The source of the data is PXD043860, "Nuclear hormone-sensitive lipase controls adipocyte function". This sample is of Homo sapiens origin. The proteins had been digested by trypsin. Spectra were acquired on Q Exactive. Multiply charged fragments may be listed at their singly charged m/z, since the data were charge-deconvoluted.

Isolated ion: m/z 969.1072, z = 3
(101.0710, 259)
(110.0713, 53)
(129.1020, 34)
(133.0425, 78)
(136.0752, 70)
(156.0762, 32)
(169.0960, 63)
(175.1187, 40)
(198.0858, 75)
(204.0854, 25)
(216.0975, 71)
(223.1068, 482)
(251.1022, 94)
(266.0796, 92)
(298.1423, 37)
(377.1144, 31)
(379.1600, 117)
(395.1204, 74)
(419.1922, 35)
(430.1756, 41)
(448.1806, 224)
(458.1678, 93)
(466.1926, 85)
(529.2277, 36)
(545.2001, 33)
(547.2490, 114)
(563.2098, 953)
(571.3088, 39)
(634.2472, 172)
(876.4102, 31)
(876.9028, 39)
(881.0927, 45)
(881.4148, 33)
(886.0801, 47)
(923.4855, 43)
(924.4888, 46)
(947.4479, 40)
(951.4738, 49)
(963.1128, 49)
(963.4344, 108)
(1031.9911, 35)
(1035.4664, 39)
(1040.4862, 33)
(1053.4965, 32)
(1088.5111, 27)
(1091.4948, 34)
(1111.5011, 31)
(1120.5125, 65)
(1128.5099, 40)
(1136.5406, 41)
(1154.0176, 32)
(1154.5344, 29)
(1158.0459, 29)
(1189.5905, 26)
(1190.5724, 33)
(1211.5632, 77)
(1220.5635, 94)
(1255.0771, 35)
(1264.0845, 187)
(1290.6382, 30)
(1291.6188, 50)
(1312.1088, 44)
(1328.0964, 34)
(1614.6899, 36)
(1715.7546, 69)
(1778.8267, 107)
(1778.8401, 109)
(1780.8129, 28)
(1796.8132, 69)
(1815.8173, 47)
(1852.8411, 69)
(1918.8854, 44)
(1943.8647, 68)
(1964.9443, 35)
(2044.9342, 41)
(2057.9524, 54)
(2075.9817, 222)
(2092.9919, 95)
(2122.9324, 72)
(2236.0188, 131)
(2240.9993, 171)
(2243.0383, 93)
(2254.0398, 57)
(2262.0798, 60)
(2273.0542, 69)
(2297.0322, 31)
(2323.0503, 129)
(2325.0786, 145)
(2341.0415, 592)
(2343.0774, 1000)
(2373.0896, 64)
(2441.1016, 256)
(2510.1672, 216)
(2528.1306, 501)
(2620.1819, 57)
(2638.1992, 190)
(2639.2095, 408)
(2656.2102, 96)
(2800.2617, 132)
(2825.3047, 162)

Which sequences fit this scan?
SYQSVTC(cam)QVTHEGHTVEKSLAPAEC(cam)S
Assignment confidence: 0.99
Not ruled out: none close

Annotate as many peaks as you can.
- immonium Q, 101.0710
- immonium H, 110.0713
- immonium C(cam), 133.0425
- immonium Y, 136.0752
- int. AP, 169.0960
- int. QS-H2O, 198.0858
- int. QS, 216.0975
- a2, 223.1068
- b2, 251.1022
- y2, 266.0796
- int. PAE, 298.1423
- y3-H2O, 377.1144
- b3, 379.1600
- y3, 395.1204
- b4-H2O, 448.1806
- int. PAEC(cam), 458.1678
- b4, 466.1926
- y5-H2O, 545.2001
- b5-H2O, 547.2490
- y5, 563.2098
- y6, 634.2472
- y16++, 876.4102
- y16++ isotope, 876.9028
- p-H2O+++, 963.1128
- p-NH3+++, 963.4344
- y19-NH3++, 1031.9911
- b9-H2O, 1035.4664
- y19++, 1040.4862
- y10, 1091.4948
- y20-H2O++, 1111.5011
- y20++, 1120.5125
- b20++, 1136.5406
- b10, 1154.5344
- y11, 1190.5724
- b22-H2O++, 1211.5632
- b22++, 1220.5635
- y23-H2O++, 1255.0771
- y23++, 1264.0845
- b24-NH3++, 1312.1088
- y24++, 1328.0964
- b14, 1614.6899
- b15, 1715.7546
- b16-H2O, 1796.8132
- y17, 1852.8411
- b17, 1943.8647
- b20-H2O, 2254.0398
- y21-H2O, 2323.0503
- b21-H2O, 2325.0786
- y21, 2341.0415
- b21, 2343.0774
- y23-NH3, 2510.1672
- y24-NH3, 2638.1992
- y24-NH3 isotope, 2639.2095
- b25, 2800.2617

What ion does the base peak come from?
m/z 2343.0774, ion b21, the first 21 residues (SYQSVTCQVTHEGHTVEKSLA), charge 1+.

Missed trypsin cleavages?
Missed after K18; count 1.